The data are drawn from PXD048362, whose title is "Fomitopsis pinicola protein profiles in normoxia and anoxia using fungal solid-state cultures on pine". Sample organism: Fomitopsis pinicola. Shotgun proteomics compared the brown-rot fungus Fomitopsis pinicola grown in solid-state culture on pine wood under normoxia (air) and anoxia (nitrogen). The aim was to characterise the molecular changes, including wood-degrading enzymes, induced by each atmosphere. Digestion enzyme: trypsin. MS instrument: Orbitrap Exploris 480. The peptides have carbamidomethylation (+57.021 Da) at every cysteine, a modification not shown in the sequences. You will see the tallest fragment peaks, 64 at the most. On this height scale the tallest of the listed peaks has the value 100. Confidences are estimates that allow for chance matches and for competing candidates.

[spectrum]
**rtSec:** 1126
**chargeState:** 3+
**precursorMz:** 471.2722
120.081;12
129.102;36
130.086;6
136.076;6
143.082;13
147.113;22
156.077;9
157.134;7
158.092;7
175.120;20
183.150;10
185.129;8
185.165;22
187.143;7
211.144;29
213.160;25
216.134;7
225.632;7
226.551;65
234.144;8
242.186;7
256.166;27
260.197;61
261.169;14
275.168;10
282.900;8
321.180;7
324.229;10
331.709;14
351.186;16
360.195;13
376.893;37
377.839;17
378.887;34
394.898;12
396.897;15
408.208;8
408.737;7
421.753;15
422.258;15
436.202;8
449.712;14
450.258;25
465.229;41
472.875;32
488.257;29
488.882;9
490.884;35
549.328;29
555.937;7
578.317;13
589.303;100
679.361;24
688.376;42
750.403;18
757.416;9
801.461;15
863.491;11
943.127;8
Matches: {"GRHVVLATIGSSSK": "99%"}
Chemical formula: C60H106N20O19 | Precursor mass error: +0.3 ppm | Backbone bonds with an ion: 11 of 13 | Observed mass: 1410.795 Da | Residues whose order the peaks leave open: G1-H3
Marked peaks:
m/z 129.102: y1-H2O
m/z 130.086: y1-NH3
m/z 147.113: y1
m/z 216.134: y2-H2O
m/z 225.632: b4++
m/z 234.144: y2
m/z 275.168: b5++
m/z 321.180: y3
m/z 331.709: b6++
m/z 351.186: b3
m/z 408.208: y4
m/z 450.258: b4
m/z 465.229: y5
m/z 549.328: b5
m/z 578.317: y6
m/z 679.361: y7
m/z 750.403: y8
m/z 863.491: y9